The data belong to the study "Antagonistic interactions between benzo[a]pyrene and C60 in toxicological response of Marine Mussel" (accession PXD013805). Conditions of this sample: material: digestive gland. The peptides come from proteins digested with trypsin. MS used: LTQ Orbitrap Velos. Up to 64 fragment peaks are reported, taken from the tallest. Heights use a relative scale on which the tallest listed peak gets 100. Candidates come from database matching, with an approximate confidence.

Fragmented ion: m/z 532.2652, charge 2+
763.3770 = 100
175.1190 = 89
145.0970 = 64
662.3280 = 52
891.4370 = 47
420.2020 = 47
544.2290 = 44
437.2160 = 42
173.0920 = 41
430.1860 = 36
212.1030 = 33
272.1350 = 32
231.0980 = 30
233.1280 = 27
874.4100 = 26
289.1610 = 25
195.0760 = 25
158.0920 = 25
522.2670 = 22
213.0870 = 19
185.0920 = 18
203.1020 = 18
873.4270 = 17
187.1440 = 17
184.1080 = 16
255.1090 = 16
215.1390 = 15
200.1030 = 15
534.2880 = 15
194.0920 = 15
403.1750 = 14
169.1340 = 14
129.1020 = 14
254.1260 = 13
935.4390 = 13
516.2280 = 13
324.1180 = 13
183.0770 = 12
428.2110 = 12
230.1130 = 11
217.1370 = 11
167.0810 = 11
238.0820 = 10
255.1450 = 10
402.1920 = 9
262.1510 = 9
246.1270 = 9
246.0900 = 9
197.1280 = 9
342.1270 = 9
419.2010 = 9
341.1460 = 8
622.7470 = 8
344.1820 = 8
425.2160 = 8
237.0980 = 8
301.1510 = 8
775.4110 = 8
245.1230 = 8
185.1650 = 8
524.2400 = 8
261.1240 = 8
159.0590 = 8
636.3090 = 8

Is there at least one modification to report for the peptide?
Modifications to report: none.

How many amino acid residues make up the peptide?
Its length is 9 residues.

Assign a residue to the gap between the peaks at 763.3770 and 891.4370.
The gap equals 128.0600 and corresponds to glutamine (Q), which has a residue mass of 128.0586.

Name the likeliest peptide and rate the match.
TAQTELMNR
Probability correct: 0.99
Lower-ranked matches: none

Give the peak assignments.
y1 = 175.1190, y2 = 289.1610, y3 = 420.2020, y5 = 662.3280, y6 = 763.3770, y7 = 891.4370, b2 = 173.0920, b3 = 301.1510, y1-17 = 158.0920, y2-17 = 272.1350, y3-18 = 402.1920, y3-17 = 403.1750, y7-18 = 873.4270, y7-17 = 874.4100, y7-18^2 = 437.2160, a2 = 145.0970, AQ internal = 200.1030, TE-28 internal = 203.1020, QT-18 internal = 212.1030, TE-18 internal = 213.0870, QT internal = 230.1130, TE internal = 231.0980, MN internal = 246.0900, TEL internal = 344.1820

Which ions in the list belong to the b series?
b2 and b3.

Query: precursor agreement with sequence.
Error in ppm: +2.9 (calculated m/z 532.2637).

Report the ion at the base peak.
You are looking at y6 at m/z 763.3770, which corresponds to the last 6 residues (TELMNR), charge 1+.

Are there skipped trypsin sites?
No missed cleavages.